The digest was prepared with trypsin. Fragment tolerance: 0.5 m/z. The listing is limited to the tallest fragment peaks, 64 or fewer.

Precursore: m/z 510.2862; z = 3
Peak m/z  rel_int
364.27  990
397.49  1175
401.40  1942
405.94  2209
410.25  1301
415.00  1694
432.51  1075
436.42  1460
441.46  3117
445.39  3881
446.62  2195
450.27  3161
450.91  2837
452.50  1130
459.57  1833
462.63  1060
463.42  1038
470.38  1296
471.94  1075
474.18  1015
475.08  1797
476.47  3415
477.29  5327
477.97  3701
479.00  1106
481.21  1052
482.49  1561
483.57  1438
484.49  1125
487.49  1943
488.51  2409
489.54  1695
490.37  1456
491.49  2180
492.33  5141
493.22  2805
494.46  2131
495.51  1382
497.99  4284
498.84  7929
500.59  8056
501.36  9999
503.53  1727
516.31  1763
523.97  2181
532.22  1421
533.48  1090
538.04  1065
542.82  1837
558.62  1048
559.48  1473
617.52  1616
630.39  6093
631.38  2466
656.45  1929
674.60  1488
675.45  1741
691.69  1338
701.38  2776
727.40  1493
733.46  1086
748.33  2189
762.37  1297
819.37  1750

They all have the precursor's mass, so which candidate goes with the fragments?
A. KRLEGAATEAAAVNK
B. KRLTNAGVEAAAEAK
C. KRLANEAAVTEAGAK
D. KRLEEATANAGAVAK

Which one? D, KRLEEATANAGAVAK.

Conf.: 99%
Identified fragments:
mz,ion
415.00,b7++
441.46,b8-H2O++
445.39,y5
450.27,b8++
516.31,y6
542.82,b10++
630.39,y7
631.38,y7 M+1
656.45,b5 or b13++
701.38,y8
727.40,b6